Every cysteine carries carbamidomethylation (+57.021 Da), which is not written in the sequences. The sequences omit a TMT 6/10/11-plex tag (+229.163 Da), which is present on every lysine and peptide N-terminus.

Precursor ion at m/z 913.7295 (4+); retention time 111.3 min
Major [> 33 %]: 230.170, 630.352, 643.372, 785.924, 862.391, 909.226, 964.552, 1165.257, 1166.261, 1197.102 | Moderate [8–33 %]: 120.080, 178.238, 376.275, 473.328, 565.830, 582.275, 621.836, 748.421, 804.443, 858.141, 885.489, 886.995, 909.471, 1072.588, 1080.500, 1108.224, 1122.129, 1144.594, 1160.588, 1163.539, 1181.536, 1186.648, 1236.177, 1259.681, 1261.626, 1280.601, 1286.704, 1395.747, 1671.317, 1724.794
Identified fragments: {"y1 +K": 376.275, "y2 +P": 473.328, "y5 +EAM": 804.443, "y8^2 +GLR": 565.830, "y9 +E": 1259.681, "y9^2": 630.352, "y12^2 +PVD": 785.924, "y13^2 +K": 964.552, "y13^3": 643.372, "y15^2 +TD": 1072.588, "y16^2 +V": 1122.129, "y16^3": 748.421, "y17^2 +E": 1186.648, "y18^2 +V": 1236.177, "y19^2 +T": 1286.704, "y19^3": 858.141, "y21^2 +FA": 1395.747, "b6": 862.391, "b8 +FA": 1080.500, "b9 +T": 1181.536, "b10 +V": 1280.601, "b14": 1724.794, "b18^2": 1197.102, "b19^2 +E": 1261.626, "y9-NH3^2": 621.836, "b9-H2O": 1163.539, "precursor-H2O^4": 909.226, "precursor-NH3^4": 909.471, "imm. F": 120.080, "intact tag": 230.170}
Peptide call: TCEGGQFATVEVTDKPVDEGLREAMPK
Probability: 0.99
PTMs: only the fixed ones | Formula: C149[13C]12H262N37[15N]3O51S2 | Error: -0.1 ppm | Explained intensity: 76% | Backbone bonds with an ion: 13 of 26 | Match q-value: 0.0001 | Source protein: Heme-binding protein 1 (HEBP1, A0ABI7ZAW6) | Position in protein: 111-137

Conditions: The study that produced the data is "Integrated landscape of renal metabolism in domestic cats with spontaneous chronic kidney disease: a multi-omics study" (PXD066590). Species sampled: Felis catus. Conditions of this sample: material: kidney medulla. Proteins were subjected to digestion with trypsin. Source instrument: Orbitrap Fusion Lumos.